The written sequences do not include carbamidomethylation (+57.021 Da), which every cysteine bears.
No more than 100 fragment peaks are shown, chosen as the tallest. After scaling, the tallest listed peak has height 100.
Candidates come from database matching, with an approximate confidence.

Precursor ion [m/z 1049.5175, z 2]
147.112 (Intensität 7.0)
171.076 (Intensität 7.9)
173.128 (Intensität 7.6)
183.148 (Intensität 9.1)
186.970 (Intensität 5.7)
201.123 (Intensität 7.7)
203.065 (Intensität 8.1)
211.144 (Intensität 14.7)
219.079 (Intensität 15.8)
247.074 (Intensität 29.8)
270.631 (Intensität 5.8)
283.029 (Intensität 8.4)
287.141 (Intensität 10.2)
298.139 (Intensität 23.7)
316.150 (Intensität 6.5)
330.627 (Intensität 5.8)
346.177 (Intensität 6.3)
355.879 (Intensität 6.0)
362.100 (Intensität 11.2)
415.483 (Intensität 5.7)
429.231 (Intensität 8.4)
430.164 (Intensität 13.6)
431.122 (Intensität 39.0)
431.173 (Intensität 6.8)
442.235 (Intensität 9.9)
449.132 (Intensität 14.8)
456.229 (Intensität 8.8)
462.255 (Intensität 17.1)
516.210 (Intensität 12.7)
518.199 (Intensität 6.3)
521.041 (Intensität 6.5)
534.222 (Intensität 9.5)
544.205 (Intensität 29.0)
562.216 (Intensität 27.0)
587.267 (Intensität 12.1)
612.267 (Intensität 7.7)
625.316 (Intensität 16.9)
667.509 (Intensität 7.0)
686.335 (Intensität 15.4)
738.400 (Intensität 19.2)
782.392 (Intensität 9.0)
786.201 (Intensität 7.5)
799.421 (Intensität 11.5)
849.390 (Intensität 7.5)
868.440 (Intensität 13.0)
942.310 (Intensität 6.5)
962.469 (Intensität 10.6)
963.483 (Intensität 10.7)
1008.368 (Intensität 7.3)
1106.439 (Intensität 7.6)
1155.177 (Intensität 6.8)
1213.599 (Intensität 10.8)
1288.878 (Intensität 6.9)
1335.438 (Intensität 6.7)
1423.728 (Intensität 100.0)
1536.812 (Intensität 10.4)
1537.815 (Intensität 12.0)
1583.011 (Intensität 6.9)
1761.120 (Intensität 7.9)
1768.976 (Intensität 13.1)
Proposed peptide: DMDSLLPLMNMVIYSIDK
Chance of being right: 0.99
Close rivals: nothing close
Mods: none; Error: +0.4 ppm; Protein: PAT complex subunit CCDC47 (CCDC47, A0A671YGT6); Taxon: Sparus aurata; Neutral mass: 2097.020 Da; Stretches of unproven order: D1-M2, P7-L8, M9-V12, S15-D17
Peak labels: y1+ at 147.112 | internal-SL-CO at 173.128 | internal-LP-CO at 183.148 | internal-SL at 201.123 | internal-DS at 203.065 | internal-LP at 211.144 | a2+ at 219.079 | b2+ at 247.074 | internal-DSL-H2O at 298.139 | internal-DSL at 316.150 | b3+ at 362.100 | internal-DSLL at 429.231 | b4-H2O+ at 431.122 | b4+ at 449.132 | internal-PLMN at 456.229 | y4+ at 462.255 | a5+ at 534.222 | b5-H2O+ at 544.205 | b5+ at 562.216 | internal-PLMNM at 587.267 | y5+ at 625.316 | internal-PLMNMV at 686.335 | y6+ at 738.400 | y10+ at 1213.599 | y12+ at 1423.728 | y13+ at 1536.812 | y13+ iso1 at 1537.815

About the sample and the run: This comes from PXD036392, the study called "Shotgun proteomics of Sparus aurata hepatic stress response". The sample analysed here came from Sparus aurata. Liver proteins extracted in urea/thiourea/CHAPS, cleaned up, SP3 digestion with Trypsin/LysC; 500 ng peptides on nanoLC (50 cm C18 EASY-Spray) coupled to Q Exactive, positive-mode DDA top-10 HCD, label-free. The sample: material: liver; trial: hypoxia; time: 48 h. Enzymatic digestion was performed using trypsin. Instrument: Q Exactive.